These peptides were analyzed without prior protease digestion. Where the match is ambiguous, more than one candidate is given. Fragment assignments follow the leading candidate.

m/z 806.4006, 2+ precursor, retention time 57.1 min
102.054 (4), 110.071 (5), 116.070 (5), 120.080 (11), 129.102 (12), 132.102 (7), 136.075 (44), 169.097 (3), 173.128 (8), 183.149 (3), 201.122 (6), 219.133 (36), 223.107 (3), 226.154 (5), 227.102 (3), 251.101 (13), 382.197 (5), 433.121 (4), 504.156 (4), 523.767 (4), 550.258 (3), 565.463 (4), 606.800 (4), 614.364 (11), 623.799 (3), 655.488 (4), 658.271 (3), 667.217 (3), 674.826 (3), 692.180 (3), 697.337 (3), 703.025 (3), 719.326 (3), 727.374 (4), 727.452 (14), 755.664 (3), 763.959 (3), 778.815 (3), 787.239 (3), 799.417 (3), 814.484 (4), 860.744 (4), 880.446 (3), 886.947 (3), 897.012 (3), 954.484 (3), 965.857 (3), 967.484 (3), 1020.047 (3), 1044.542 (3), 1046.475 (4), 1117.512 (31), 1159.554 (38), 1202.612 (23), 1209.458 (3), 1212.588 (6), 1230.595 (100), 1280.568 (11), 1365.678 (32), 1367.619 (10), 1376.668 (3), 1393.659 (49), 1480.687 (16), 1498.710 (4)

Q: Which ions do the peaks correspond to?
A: y1 +I 132.102; y2 +S 219.133; y3 +Y 382.197; y13 1498.710; b5 614.364; b6 +I 727.452; b7 +S 814.484; b9 +DD 1044.542; b10 +D 1159.554; b11 +A 1230.595; b12 +Y 1393.659; b12++ 697.337; b13 +S 1480.687; y2-H2O 201.122; y5-H2O 550.258; b11-H2O 1212.588; b11-H2O++ 606.800; a2 183.149; int. YS-CO 223.107; int. PK 226.154; int. YS 251.101; int. SDDD 433.121; immonium F 120.080; immonium Y 136.075

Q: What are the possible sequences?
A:
1. IPKQFISDDDAYSI 99%

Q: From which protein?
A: Pregnancy zone protein (LOC506828, F1MJK3), residues 653 to 666.

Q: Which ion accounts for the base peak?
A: That peak, m/z 1230.595, is b11: the first 11 residues (IPKQFISDDDA), charge 1+.

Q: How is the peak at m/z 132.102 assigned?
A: The peak at m/z 132.102 is assigned to y1, which represents the last residue (I), charge 1+.

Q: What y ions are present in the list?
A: y1, y2, y3 and y13.